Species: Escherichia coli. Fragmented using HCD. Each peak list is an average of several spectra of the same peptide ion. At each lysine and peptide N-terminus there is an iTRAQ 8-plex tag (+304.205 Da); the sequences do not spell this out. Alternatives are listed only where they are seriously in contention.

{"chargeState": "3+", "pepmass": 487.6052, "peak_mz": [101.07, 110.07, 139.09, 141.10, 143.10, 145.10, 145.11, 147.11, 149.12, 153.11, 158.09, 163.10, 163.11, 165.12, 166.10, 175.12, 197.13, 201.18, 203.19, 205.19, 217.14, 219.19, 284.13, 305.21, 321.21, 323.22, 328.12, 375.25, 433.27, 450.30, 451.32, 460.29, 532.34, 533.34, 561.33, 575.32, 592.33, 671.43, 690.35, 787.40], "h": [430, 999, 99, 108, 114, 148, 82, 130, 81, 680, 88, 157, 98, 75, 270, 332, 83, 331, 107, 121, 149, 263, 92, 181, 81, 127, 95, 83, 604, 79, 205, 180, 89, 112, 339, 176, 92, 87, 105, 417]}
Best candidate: QQLPDDATLR
ID confidence: secure, 99%
Could also be: none
Intensity explained: 38%
Residues the ladder does not order: A7-L9
Ion assignments:
433.27	b1
101.07	Imm-Q
787.40	y7
561.33	b2
175.12	y1
305.21	whole tag
460.29	y4
575.32	y5
533.34	a2
690.35	y6
328.12	internal-PDD
158.09	y1-NH3